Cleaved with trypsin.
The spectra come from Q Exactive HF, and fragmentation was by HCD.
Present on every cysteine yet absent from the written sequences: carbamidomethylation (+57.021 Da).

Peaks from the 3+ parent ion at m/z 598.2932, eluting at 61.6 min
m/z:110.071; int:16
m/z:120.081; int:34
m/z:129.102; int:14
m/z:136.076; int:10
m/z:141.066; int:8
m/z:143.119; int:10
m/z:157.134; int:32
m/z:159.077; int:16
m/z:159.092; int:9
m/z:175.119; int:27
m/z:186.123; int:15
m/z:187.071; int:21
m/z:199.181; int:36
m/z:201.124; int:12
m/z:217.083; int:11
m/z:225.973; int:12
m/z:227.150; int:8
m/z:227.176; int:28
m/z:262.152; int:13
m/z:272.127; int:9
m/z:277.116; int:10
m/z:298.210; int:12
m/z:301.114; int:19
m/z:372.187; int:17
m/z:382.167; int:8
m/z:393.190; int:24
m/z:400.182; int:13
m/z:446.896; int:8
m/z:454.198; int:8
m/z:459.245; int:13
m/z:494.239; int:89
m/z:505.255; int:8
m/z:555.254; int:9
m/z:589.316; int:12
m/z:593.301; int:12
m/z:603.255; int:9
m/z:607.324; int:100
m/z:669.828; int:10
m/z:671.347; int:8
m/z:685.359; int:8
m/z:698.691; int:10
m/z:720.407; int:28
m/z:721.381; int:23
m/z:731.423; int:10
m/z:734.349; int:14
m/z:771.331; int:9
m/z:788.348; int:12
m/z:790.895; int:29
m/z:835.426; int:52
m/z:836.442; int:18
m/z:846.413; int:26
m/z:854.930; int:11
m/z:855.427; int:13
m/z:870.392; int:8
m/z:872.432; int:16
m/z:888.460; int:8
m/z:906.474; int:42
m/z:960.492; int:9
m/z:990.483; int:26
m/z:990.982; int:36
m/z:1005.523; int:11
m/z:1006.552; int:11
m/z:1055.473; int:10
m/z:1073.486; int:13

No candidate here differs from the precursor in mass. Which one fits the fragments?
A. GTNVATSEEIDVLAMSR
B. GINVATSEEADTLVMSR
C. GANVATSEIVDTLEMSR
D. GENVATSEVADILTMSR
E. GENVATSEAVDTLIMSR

The answer is D, GENVATSEVADILTMSR. Ion types: b and y; matched: 5 for A, 3 for B, 3 for C, 14 for D and 11 for E.

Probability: 90%
Explained peaks: 175.119 is y1; 262.152 is y2; 393.190 is y3; 494.239 is y4; 607.324 is y5; 720.407 is y6; 835.426 is y7; 906.474 is y8; 1005.523 is y9; 187.071 is b2; 301.114 is b3; 400.182 is b4; 788.348 is b8; 1073.486 is b11; 589.316 is y5-H2O; 888.460 is y8-H2O; 382.167 is b4-H2O; 454.198 is b5-NH3; 870.392 is b9-NH3; 1055.473 is b11-H2O; 159.077 is a2; 372.187 is a4; 199.181 is int(IL-CO); 217.083 is int(SE); 227.176 is int(IL)